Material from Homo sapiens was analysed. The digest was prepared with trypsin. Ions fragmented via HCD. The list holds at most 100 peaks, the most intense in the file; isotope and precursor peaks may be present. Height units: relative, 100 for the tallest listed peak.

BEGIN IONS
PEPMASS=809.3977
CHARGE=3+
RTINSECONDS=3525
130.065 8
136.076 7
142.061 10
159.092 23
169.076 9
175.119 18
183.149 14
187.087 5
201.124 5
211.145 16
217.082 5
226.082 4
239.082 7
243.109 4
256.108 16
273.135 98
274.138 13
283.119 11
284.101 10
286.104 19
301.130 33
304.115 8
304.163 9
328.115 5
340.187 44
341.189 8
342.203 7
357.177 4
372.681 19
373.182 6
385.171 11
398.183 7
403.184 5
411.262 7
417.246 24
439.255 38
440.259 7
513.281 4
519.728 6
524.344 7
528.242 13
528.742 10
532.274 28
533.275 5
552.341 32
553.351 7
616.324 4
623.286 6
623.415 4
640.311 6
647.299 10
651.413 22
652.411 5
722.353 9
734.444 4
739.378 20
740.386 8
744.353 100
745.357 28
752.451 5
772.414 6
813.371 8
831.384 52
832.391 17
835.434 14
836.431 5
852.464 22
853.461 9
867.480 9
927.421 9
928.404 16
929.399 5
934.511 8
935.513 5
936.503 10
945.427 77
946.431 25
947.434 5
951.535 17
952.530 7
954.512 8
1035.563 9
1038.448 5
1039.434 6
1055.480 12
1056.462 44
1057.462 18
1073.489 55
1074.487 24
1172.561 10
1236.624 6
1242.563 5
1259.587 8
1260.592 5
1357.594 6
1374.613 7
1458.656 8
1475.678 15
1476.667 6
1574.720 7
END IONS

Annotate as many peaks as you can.
immonium W (159.092), y(1) (175.119), PL-CO internal (183.149), VT internal (201.124), PL internal (211.145), TD internal (217.082), QN internal (243.109), a(2) (273.135), a(2) isotope (274.138), b(2)-H2O (283.119), b(2)-NH3 (284.101), TDS-H2O internal (286.104), b(2) (301.130), TDS internal (304.115), y(2) (304.163), PDD internal (328.115), PLE internal (340.187), PLE internal isotope (341.189), LEV internal (342.203), y(6)^2 (372.681), y(6)^2 isotope (373.182), b(3) (398.183), VTDS internal (403.184), y(3) (417.246), PLEV internal (439.255), PLEV internal isotope (440.259), y(9)-H2O^2 (528.242), y(9)-H2O^2 isotope (528.742), y(4) (532.274), y(4) isotope (533.275), PLEVL internal (552.341), b(5)-NH3 (623.286), b(5) (640.311), y(5) (647.299), PLEVLV internal (651.413), PLEVLV internal isotope (652.411), b(6)-NH3 (722.353), b(6) (739.378), b(6) isotope (740.386), y(6) (744.353), y(6) isotope (745.357), y(7)-H2O (813.371), y(7) (831.384), y(7) isotope (832.391), b(7)-NH3 (835.434), b(7)-NH3 isotope (836.431), b(7) (852.464), b(7) isotope (853.461), y(8)-H2O (927.421), y(8)-NH3 (928.404), y(8)-NH3 isotope (929.399), b(8)-NH3 (934.511), b(8)-NH3 isotope (935.513), y(8) (945.427), y(8) isotope (946.431), y(8) 2nd isotope (947.434), b(8) (951.535), y(9)-H2O (1055.480), y(9)-NH3 (1056.462), y(9)-NH3 isotope (1057.462), y(9) (1073.489), y(9) isotope (1074.487), y(10) (1172.561), b(11)-H2O (1236.624), y(11)-NH3 (1242.563), y(11) (1259.587), y(11) isotope (1260.592), y(12)-NH3 (1357.594), y(12) (1374.613), y(14) (1574.720)

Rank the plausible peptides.
NWPLEVLVTDSVQNSPDDLER 0.98

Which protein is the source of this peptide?
Cas scaffolding protein family member 4 (CASS4, Q9NQ75), residues 541 to 561.

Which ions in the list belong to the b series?
b2, b3, b5, b6, b7 and b8.